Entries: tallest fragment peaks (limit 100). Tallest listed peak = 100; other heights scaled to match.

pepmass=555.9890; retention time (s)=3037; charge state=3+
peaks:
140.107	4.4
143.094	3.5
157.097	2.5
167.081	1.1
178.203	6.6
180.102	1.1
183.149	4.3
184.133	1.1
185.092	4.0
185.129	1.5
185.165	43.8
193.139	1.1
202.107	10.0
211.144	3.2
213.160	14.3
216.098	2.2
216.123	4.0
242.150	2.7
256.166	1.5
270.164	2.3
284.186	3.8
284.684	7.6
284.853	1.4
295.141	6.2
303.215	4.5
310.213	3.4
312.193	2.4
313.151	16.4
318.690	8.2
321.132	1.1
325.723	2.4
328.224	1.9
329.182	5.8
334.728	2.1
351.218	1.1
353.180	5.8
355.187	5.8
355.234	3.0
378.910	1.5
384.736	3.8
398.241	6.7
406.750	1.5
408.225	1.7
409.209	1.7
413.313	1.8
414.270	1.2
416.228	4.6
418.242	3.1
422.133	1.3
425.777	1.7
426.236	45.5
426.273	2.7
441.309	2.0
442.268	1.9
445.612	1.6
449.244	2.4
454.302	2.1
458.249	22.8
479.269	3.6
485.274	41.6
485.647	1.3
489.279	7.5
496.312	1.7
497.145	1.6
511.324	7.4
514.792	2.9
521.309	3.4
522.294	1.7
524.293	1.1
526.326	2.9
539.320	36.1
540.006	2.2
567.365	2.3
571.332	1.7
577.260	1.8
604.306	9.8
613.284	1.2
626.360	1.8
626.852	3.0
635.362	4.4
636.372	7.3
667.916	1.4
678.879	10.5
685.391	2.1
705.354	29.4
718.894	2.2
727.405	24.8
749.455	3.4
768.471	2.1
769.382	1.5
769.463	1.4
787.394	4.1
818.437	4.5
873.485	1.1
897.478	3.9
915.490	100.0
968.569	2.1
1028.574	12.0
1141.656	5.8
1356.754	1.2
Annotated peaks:
157.097,internal PS-CO
167.081,internal PS-H2O
183.149,internal IP-CO
185.092,internal PS
185.165,a2
211.144,internal IP
213.160,b2
216.098,internal SQ
242.150,internal QL
295.141,internal PSQ-H2O
303.215,y2
310.213,b3
312.193,internal PIT
313.151,internal PSQ
329.182,internal SQL
353.180,y6++
355.234,internal QLI
418.242,y3
426.236,internal IPSQ
442.268,internal SQLI
449.244,y8-H2O++
458.249,y8++
485.274,y13+++
489.279,y4
514.792,y9++
539.320,internal PSQLI
571.332,y10++
604.306,y5
613.284,internal PITDAD
626.360,y11-H2O++
626.852,y11-NH3++
635.362,y11++
636.372,internal PSQLIP
678.879,y12++
705.354,y6
718.894,y13-NH3++
727.405,y13++
818.437,y7
897.478,y8-H2O
915.490,y8
1028.574,y9
1141.656,y10
1356.754,y12
Leading candidate: VIPSQLIPITDADRK
Probability: 99%
PTMs: none
Molecular formula: C74H128N20O23
Mass error: -0.6 ppm
Share of listed intensity explained: 76%
Cleavages seen: 12 of 14
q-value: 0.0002
Protein: Alpha-mannosidase (LOC112277393, A0A2K1IEX5)
Protein positions: 554-568
Taxon: Physcomitrium patens
Order not fixed by the main ion series: V1-I2, R14-K15

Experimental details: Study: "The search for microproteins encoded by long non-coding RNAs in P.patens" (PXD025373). Biological source: Physcomitrium patens. Peptidomic mass spectrometry of the moss Physcomitrella patens was used to validate translation of small open reading frames predicted in long non-coding RNAs. No protease step here; the peptides were measured undigested. MS/MS on Q Exactive HF, fragmentation by HCD.